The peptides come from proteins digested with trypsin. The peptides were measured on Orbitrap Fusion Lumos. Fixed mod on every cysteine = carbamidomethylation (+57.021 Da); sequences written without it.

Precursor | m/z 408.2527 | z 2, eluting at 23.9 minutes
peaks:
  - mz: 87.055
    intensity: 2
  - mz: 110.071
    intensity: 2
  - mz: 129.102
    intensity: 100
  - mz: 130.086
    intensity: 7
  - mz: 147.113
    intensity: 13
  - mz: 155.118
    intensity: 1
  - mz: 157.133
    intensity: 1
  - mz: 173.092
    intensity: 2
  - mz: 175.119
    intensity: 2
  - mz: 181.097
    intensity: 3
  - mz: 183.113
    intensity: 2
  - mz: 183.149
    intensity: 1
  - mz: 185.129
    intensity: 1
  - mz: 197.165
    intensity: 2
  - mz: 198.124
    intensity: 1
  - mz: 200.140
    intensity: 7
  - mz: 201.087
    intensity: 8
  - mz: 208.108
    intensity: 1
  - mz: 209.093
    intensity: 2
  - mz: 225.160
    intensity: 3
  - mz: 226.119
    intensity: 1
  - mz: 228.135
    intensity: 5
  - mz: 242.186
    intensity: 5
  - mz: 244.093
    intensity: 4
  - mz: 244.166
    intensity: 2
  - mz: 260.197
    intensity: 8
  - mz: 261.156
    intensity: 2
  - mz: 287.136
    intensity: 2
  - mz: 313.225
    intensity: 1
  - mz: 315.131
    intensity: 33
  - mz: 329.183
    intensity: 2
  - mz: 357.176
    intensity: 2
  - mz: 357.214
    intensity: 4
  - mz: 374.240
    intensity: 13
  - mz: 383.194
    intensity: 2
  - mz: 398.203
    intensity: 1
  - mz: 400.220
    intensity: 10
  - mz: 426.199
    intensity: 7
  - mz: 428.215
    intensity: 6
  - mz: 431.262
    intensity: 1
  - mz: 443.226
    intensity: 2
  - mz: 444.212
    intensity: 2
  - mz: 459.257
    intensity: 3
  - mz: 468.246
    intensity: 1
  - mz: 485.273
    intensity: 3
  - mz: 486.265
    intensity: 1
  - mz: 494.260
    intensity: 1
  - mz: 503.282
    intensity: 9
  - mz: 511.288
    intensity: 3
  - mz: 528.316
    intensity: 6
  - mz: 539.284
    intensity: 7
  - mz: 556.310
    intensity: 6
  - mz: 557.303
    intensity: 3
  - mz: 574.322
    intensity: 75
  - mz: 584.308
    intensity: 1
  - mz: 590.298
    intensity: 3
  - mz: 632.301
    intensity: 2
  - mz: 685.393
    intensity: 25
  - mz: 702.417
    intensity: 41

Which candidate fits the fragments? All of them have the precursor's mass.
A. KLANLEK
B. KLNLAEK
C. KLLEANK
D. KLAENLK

Option: D; peptide: KLAENLK. Matched b and y ion counts: 5 for A, 3 for B, 4 for C and 8 for D.

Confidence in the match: good
Ions assigned: 129.10: y1-H2O | 574.32: y5 | 315.13: AEN internal | 147.11: y1 | 374.24: y3 | 503.28: y4 | 260.20: y2 | 130.09: y1-NH3 | 539.28: b5-NH3 | 428.22: LAEN internal | 556.31: b5 | 528.32: a5 | 242.19: b2 | 357.21: y3-NH3 | 225.16: b2-NH3 | 485.27: y4-H2O | 87.06: N immonium | 357.18: ENL internal | 313.23: b3